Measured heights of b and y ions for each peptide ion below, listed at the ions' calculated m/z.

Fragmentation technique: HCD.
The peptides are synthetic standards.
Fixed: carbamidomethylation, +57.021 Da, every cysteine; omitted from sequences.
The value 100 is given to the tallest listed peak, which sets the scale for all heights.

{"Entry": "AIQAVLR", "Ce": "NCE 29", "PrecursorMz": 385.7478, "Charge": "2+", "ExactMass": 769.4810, "mass": [175.119,185.128,288.203,293.687,313.187,387.271,458.309,586.367], "RelativeIntensity": [16,14,13,1,4,12,42,100], "ann": ["y1","b2","y2","y5(2+)","b3","y3","y4","y5"]}

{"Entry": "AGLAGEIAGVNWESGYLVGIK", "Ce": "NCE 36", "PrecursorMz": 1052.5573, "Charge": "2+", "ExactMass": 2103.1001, "mass": [129.066,147.113,242.150,260.197,313.187,317.218,370.208,416.287,499.251,529.371,612.335,683.372,692.434,740.394,749.456,836.488,965.530,1151.609,1265.652,1364.721,1421.742,1492.779,1605.864], "RelativeIntensity": [17,39,100,10,32,76,17,70,46,51,3,3,22,5,26,51,27,18,29,5,23,27,4], "ann": ["b2","y1","b3","y2","b4","y3","b5","y4","b6","y5","b7","b8","y6","b9","y7","y8","y9","y10","y11","y12","y13","y14","y15"]}

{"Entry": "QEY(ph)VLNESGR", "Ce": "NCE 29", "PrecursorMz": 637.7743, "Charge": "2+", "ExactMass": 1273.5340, "mass": [175.119,232.140,258.108,319.172,448.215,501.138,562.258,675.342,774.410,1017.440,1146.483], "RelativeIntensity": [14,10,13,38,31,9,93,100,35,40,8], "ann": ["y1","y2","b2","y3","y4","b3","y5","y6","y7","y8","y9"]}

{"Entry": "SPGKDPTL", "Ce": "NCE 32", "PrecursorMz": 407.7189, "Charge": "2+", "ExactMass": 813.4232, "mass": [132.102,185.092,233.150,291.648,330.202,342.172,364.203,370.208,445.229,485.235,573.324,582.288,630.346,683.336,727.398], "RelativeIntensity": [64,39,12,7,61,4,100,10,19,32,7,9,74,18,16], "ann": ["y1","b2","y2","b6(2+)","y3","b7(2+)","y7(2+)","b4","y4","b5","y5","b6","y6","b7","y7"]}

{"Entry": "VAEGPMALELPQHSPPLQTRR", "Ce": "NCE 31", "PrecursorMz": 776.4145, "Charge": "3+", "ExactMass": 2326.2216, "mass": [171.113,175.119,385.735,434.262,477.778,546.307,585.270,610.336,656.307,658.863,715.405,769.391,779.926,836.468,867.516,871.987,937.507,954.548,986.033,1014.544,1079.065,1091.607,1114.584,1316.718], "RelativeIntensity": [41,17,1,10,6,5,1,2,2,68,50,1,63,93,9,91,40,4,76,100,63,2,28,4], "ann": ["b2","y1","y6(2+)","y7(2+)","y8(2+)","y9(2+)","b6","y10(2+)","b7","y11(2+)","y12(2+)","b8","y13(2+)","y14(2+)","y7","y15(2+)","y16(2+)","y8","y17(2+)","y18(2+)","y19(2+)","y9","y20(2+)","y11"]}

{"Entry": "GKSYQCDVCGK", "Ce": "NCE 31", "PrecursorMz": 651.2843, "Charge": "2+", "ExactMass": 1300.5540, "mass": [147.113,186.124,204.134,273.156,364.165,433.678,436.219,463.233,564.278,578.260,622.774,724.308,738.291,839.335,866.349,938.404,1029.413,1098.434,1116.445,1155.456], "RelativeIntensity": [8,73,25,18,52,3,8,27,4,15,13,1,44,15,32,14,37,18,100,4], "ann": ["y1","b2","y2","b3","y3","y7(2+)","b4","y4","b5","y5","y10(2+)","b6","y6","b7","y7","b8","y8","b9","y9","b10"]}

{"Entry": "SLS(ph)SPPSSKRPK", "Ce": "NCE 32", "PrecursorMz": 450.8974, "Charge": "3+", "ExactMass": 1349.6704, "mass": [147.113,201.123,244.166,308.200,351.716,368.122,400.243,448.769,492.285,528.362,575.784,615.394,702.426,799.478,896.531], "RelativeIntensity": [1,18,4,2,1,2,18,100,15,4,11,7,10,62,5], "ann": ["y1","b2","y2","y5(2+)","y6(2+)","b3","y7(2+)","y8(2+)","y9(2+)","y4","y10(2+)","y5","y6","y7","y8"]}

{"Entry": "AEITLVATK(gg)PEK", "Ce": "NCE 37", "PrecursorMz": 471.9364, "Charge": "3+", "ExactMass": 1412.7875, "mass": [147.113,201.087,276.155,314.171,373.208,394.219,415.219,528.303,615.346,627.371,716.394,787.431,886.499,999.583,1100.631], "RelativeIntensity": [15,40,10,10,100,2,24,5,19,3,18,36,19,5,3], "ann": ["y1","b2","y2","b3","y3","y6(2+)","b4","b5","y4","b6","y5","y6","y7","y8","y9"]}

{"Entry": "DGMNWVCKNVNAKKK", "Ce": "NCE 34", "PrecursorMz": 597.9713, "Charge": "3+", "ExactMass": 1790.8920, "mass": [147.113,173.056,275.208,294.695,304.096,344.229,401.251,403.303,418.139,465.298,474.340,545.313,588.383,594.848,604.218,687.451,687.887,703.287,744.909,801.494,810.429,823.401,929.589,1089.620,1105.455,1188.688], "RelativeIntensity": [100,22,49,4,27,4,4,16,16,11,22,51,38,56,11,11,38,4,40,22,7,4,11,13,4,4], "ann": ["y1","b2","y2","y5(2+)","b3","y6(2+)","y7(2+)","y3","b4","y8(2+)","y4","y9(2+)","y5","y10(2+)","b5","y6","y11(2+)","b6","y12(2+)","y7","y13(2+)","b14(2+)","y8","y9","b9","y10"]}

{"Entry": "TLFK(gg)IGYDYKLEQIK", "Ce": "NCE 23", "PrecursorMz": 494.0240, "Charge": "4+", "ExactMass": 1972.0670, "mass": [147.113,215.139,302.676,359.218,362.207,387.729,400.548,419.556,457.250,461.274,518.787,537.963,586.986,600.319,604.345,624.680,628.830,630.382,685.372,717.429,806.441], "RelativeIntensity": [1,20,4,3,2,1,1,1,1,17,7,7,100,10,5,6,48,3,16,1,1], "ann": ["y1","b2","b4(2+)","b5(2+)","b3","b6(2+)","y9(3+)","y10(3+)","y11(3+)","y7(2+)","y8(2+)","y12(3+)","y13(3+)","y9(2+)","b4","y14(3+)","y10(2+)","y5","y11(2+)","b5","y12(2+)"]}

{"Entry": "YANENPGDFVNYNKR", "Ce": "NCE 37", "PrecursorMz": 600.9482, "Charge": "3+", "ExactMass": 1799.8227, "mass": [175.119,235.108,303.214,347.685,349.151,397.219,417.257,470.754,478.193,528.267,556.778,580.320,592.236,605.304,662.326,694.363,793.432,940.500,1055.527,1112.548,1209.601,1323.644], "RelativeIntensity": [32,40,8,5,10,5,15,10,5,8,15,30,8,100,8,90,43,43,22,32,58,5], "ann": ["y1","b2","y2","y5(2+)","b3","y6(2+)","y3","y7(2+)","b4","y8(2+)","y9(2+)","y4","b5","y10(2+)","y11(2+)","y5","y6","y7","y8","y9","y10","y11"]}

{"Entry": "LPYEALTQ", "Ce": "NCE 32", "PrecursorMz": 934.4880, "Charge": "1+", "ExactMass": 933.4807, "mass": [147.076,211.144,248.124,374.207,503.250,574.287,687.371,788.419,821.404], "RelativeIntensity": [8,26,22,15,51,100,24,8,10], "ann": ["y1","b2","y2","b3","b4","b5","b6","b7","y7"]}